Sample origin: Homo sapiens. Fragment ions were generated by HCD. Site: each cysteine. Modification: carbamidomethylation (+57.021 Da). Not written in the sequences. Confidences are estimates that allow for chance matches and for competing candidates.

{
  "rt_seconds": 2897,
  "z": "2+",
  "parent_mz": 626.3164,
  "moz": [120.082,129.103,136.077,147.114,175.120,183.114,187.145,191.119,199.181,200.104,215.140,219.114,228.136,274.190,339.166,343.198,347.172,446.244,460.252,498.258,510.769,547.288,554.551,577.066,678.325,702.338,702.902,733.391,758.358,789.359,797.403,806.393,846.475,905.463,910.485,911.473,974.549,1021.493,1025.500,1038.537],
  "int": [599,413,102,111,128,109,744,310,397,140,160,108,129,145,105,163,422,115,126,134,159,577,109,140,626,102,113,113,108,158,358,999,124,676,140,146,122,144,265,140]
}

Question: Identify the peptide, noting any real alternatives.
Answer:
  FAQVQMSGEVR [0.99]

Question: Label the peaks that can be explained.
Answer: 175.120 y1 | 274.190 y2 | 460.252 y4 | 547.288 y5 | 678.325 y6 | 806.393 y7 | 905.463 y8 | 219.114 b2 | 347.172 b3 | 446.244 b4 | 789.359 y7-17 | 191.119 a2 | 200.104 internal-AQ | 228.136 internal-QV | 120.082 imm F

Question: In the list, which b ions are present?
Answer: b2, b3 and b4.

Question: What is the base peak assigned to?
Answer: The peak at m/z 806.393 is the ion y7, which here means the last 7 residues (QMSGEVR), charge 1+.

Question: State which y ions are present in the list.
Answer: y1, y2, y4, y5, y6, y7 and y8.